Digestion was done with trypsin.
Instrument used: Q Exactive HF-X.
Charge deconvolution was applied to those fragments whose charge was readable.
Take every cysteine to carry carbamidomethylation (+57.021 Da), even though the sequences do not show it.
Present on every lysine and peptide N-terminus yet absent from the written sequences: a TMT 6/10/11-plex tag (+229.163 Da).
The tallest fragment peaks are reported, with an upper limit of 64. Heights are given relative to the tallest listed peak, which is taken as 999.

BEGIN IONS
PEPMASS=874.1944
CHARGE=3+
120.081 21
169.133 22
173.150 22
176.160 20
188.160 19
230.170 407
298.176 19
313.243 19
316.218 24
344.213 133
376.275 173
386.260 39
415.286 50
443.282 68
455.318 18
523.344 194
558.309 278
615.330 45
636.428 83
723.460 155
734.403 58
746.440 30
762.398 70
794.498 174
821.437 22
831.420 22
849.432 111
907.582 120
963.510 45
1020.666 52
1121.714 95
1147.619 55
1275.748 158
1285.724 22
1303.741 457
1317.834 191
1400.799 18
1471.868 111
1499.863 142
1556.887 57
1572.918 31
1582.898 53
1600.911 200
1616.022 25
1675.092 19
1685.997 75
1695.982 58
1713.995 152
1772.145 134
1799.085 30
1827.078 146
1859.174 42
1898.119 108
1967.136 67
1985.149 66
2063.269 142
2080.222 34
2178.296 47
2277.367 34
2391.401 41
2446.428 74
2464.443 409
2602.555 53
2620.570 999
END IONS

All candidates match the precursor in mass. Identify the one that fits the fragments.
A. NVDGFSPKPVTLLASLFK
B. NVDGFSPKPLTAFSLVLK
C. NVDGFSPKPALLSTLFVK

A, namely NVDGFSPKPVTLLASLFK. The matched b and y ions number 29 for A, 16 for B and 16 for C.

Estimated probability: 99%
Labelled peaks:
120.081,imm(F)
230.170,cleaved tag
298.176,int PVT
316.218,a1
344.213,b1
376.275,y1
415.286,a2
443.282,b2
455.318,int PK
523.344,y2
558.309,b3
615.330,b4
636.428,y3
723.460,y4
734.403,a5
762.398,b5
794.498,y5
821.437,a6
831.420,b6-18
849.432,b6
907.582,y6
1020.666,y7
1121.714,y8
1275.748,a8
1285.724,b8-18
1303.741,b8
1317.834,y10
1400.799,b9
1471.868,a10
1499.863,b10
1572.918,a11
1582.898,b11-18
1600.911,b11
1675.092,y11
1685.997,a12
1695.982,b12-18
1713.995,b12
1772.145,y12
1799.085,a13
1827.078,b13
1859.174,y13
1898.119,b14
1967.136,b15-18
1985.149,b15
2063.269,y15
2080.222,b16-18
2178.296,y16
2277.367,y17
2620.570,precursor